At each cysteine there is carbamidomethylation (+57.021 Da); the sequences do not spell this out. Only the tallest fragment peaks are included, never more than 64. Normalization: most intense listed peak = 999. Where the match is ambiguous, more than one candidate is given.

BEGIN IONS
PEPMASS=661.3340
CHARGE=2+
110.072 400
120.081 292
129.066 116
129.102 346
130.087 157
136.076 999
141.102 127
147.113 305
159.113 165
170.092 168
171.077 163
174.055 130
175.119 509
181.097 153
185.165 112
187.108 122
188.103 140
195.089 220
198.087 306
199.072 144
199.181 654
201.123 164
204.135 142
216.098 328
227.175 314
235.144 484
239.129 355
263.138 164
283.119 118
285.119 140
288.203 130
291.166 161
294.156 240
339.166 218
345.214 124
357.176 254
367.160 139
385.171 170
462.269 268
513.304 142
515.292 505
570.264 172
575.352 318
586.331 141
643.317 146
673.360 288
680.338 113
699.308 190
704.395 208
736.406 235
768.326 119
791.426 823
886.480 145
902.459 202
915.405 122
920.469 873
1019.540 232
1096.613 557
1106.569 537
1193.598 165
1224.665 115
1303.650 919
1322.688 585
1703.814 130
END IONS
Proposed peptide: QSSVESELSSLR (firm)
Calculated mass: 1320.6521 Da
Error: +1.0 ppm
Matched intensity: 31%
Bond coverage: 10 of 11
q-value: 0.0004
Observed mass: 1320.653 Da
Fragment annotation:
y(1) 175.119
a(2) 188.103
b(2)-H2O 198.087
b(2)-NH3 199.072
b(2) 216.098
b(3)-H2O 285.119
y(2) 288.203
b(4)-NH3 385.171
y(4) 462.269
y(5) 575.352
y(6) 704.395
y(7) 791.426
y(8)-H2O 902.459
y(8) 920.469
y(9) 1019.540
y(10) 1106.569
y(11) 1193.598

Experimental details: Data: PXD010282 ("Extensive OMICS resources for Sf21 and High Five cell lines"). Species listed for the study: Spodoptera frugiperda and Trichoplusia ni. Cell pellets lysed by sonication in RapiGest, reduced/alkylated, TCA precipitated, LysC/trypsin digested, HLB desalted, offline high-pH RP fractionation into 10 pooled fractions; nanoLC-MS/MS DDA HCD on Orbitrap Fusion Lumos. Sample conditions: strain: Sf21; material: cells; extract: tryptic peptides, high pH reversed-phase prefractionated; method: MaxQuant Andromeda peak list, HCD FTMS. Proteins were proteolysed with trypsin. Where isotope peaks gave a fragment's charge, it was converted to its singly charged m/z.